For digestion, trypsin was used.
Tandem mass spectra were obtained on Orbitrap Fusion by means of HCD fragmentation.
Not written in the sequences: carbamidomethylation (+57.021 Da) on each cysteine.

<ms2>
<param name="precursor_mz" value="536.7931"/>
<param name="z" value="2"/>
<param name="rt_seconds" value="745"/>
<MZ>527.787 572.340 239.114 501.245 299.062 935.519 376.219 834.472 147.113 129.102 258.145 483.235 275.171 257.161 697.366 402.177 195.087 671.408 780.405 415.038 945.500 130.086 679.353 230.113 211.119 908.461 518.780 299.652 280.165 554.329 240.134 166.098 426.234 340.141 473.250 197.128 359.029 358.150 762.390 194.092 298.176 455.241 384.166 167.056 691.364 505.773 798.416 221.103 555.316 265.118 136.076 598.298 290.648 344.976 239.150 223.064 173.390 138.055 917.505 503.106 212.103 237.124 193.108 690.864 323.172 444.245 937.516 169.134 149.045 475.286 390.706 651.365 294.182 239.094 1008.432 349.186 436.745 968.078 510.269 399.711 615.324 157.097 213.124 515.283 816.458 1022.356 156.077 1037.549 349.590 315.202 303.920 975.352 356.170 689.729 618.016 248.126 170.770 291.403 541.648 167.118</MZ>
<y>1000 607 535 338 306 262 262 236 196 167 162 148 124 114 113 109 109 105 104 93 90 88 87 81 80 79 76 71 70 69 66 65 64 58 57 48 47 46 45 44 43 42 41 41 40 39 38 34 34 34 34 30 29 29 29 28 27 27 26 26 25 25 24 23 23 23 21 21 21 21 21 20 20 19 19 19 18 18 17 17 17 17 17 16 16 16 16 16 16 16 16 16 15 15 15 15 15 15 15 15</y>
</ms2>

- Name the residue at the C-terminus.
  Lysine, symbol K.

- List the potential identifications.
  HTYVPVTQK [0.99]

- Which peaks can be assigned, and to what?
  147.113  y1
275.171  y2
376.219  y3
475.286  y4
572.340  y5
671.408  y6
834.472  y7
935.519  y8
239.114  b2
402.177  b3
501.245  b4
598.298  b5
299.652  b5^2+
697.366  b6
349.186  b6^2+
798.416  b7
399.711  b7^2+
129.102  y1-18
130.086  y1-17
257.161  y2-18
258.145  y2-17
554.329  y5-18
555.316  y5-17
816.458  y7-18
917.505  y8-18
221.103  b2-18
384.166  b3-18
483.235  b4-18
290.648  b5-18^2+
679.353  b6-18
780.405  b7-18
390.706  b7-18^2+
908.461  b8-18
211.119  a2
473.250  a4
527.787  parent-18^2+
169.134  internal-VP-28
197.128  internal-VP
212.103  internal-TQ-18
230.113  internal-TQ
237.124  internal-TY-28
265.118  internal-TY
280.165  internal-PVT-18
298.176  internal-PVT
426.234  internal-PVTQ
136.076  Y immonium